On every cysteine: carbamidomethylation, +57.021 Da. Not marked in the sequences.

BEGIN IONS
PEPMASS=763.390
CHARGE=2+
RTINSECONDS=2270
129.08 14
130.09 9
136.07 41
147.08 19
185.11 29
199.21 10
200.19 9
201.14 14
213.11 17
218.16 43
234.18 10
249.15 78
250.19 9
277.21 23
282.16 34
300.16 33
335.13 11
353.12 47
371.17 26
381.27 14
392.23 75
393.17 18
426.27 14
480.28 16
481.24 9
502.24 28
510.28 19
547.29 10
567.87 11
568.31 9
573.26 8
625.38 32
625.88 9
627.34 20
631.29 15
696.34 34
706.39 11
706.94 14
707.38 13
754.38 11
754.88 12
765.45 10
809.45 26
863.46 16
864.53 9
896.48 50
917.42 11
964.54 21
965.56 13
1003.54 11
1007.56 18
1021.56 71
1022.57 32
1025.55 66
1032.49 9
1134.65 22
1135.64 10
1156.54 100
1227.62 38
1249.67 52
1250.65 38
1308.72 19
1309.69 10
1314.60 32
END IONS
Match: LYDLGTVHFFDAK
Chance of being right: 99%
Formula: C73H104N16O20; Calculated monoisotopic mass: 1524.7613 Da; Intensity explained: 48%; Backbone bonds with an ion: 10 of 12; Source protein: DNA-directed RNA polymerase subunit beta (Nmar_0347, A9A459); Location: 489-501; Species: Nitrosopumilus maritimus
Peak annotations: y1-H2O at 129.08; Imm-Y at 136.07; y1 at 147.08; y2-NH3 at 201.14; y2 at 218.16; a2 at 249.15; b2 at 277.21; b3 at 392.23; b3 iso1 at 393.17; y4 at 480.28; y10++ at 567.87; y11++ at 625.38; y5 at 627.34; y12++ at 706.94; prec-H2O++ at 754.38; y7 at 863.46; y7 iso1 at 864.53; y8 at 964.54; y8 iso1 at 965.56; y9-H2O at 1003.54; y9 at 1021.56; y9 iso1 at 1022.57; y10 at 1134.65; y10 iso1 at 1135.64; y11 at 1249.67; y11 iso1 at 1250.65; b11 at 1308.72; b11 iso1 at 1309.69

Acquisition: Organism of origin: Nitrosopumilus maritimus SCM1. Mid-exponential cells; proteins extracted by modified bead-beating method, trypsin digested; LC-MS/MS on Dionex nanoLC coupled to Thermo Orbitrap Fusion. Sample details: strain: SCM1; material: whole cells; medium: trace metal clean medium with 1 mM ammonia. Enzymatic digestion was performed using trypsin. The experiment used Orbitrap Fusion as its mass spectrometer. Low-resolution MS/MS; allow 0.5 m/z on fragment masses.